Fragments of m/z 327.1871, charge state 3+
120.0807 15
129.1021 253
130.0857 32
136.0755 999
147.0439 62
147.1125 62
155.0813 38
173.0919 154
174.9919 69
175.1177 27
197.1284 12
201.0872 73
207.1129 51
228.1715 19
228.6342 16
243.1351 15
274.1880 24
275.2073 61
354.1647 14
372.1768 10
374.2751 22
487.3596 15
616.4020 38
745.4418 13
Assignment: YAEELVKK
Match probability: 99%
Modified residues: none | Molecular formula: C45H74N10O14 | Precursor error: +0.9 ppm | Backbone bonds with an ion: 6 of 7 | Measured neutral mass: 978.539 Da
Interpreted peaks: 129.1021: y1-H2O, 130.0857: y1-NH3, 136.0755: immonium Y, 147.1125: y1, 173.0919: int. AE-CO, 201.0872: int. AE, 207.1129: a2, 228.1715: int. VK, 243.1351: int. EL, 275.2073: y2, 354.1647: int. EEL-H2O, 372.1768: int. EEL, 374.2751: y3, 487.3596: y4, 616.4020: y5, 745.4418: y6

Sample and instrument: Peptides were generated by digestion with trypsin. Spectra from Q Exactive HF, fragmentation method HCD.